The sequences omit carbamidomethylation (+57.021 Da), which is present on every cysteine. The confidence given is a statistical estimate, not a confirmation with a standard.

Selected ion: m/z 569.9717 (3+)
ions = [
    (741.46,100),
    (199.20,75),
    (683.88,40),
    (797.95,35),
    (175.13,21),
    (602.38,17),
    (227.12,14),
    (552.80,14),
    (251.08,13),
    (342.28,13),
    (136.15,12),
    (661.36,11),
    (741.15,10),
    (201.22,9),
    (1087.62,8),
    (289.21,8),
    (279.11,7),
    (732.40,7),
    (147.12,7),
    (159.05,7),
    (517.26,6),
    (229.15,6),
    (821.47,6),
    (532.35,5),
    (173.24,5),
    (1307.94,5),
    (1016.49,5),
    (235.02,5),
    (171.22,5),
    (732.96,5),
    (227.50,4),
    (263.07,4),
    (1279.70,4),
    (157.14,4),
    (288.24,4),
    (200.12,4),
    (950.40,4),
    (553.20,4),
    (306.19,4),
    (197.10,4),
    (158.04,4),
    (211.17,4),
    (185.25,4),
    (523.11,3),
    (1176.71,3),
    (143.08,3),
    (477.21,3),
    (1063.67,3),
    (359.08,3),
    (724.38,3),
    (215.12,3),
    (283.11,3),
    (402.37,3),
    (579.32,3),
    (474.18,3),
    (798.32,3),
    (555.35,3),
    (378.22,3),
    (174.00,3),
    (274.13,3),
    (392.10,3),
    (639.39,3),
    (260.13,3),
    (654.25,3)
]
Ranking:
  LLDYVATRDELLMR (0.99)
Matched intensity: 67%; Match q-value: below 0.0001; Organism: Prymnesium parvum; Measured neutral mass: 1706.893 Da
Labelled peaks:
175.13,y1
306.19,y2
532.35,y4
661.36,y5
517.26,y8++
552.80,y9++
602.38,y10++
683.88,y11++
741.46,y12++
797.95,y13++
227.12,b2
342.28,b3
1176.71,b10
157.14,y1-H2O
288.24,y2-H2O
289.21,y2-NH3
1016.49,y8-NH3
1087.62,y9-NH3
199.20,a2
136.15,immonium Y

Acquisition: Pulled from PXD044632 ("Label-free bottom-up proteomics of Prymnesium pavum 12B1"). Sampled organism(s): Prymnesium parvum. Conditions of this sample: strain: 12B1; material: lyophilized cell pellet; extract: tryptic peptides (urea/SDS lysate). Proteins were cut into peptides with trypsin. The instrument was Orbitrap Fusion, and the fragmentation method was HCD. Low-resolution MS/MS; allow 0.5 m/z on fragment masses.